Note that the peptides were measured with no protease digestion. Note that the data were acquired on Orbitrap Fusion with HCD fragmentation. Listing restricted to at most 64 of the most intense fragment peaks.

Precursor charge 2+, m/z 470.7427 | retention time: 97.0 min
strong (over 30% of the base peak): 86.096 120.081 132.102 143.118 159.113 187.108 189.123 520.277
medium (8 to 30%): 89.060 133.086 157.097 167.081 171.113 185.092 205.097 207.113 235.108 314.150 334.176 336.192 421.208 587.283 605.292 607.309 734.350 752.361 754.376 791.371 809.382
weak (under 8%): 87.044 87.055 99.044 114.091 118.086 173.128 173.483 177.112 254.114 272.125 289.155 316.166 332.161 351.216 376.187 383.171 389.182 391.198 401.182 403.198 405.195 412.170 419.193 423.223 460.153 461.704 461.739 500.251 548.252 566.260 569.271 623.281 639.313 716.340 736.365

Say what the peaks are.
ion	m/z
y1 +L	132.102
y2 +G	189.123
y3 +F	336.192
y4 +S	423.223
y5 +P	520.277
y6 +S	607.309
y7 +F	754.376
b2 +SV	187.108
b3 +F	334.176
b4 +S	421.208
b6 +PS	605.292
b7 +F	752.361
b8 +G	809.382
y1-H2O	114.091
y2-H2O	171.113
y7-H2O	736.365
b3-H2O	316.166
b4-H2O	403.198
b5-H2O	500.251
b6-H2O	587.283
b7-H2O	734.350
b8-H2O	791.371
a2	159.113
parent-H2O 2+	461.739
internal SP-CO	157.097
internal SP-H2O	167.081
internal SP	185.092
internal FG	205.097
internal FS-CO	207.113
internal FS	235.108
internal SPS-H2O	254.114
internal SPS	272.125
internal FSP-H2O	314.150
internal FSP	332.161
internal PSFG	389.182
internal FSPS	419.193
immonium L/I	86.096
immonium F	120.081

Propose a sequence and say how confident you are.
SVFSPSFGL
How sure: 99%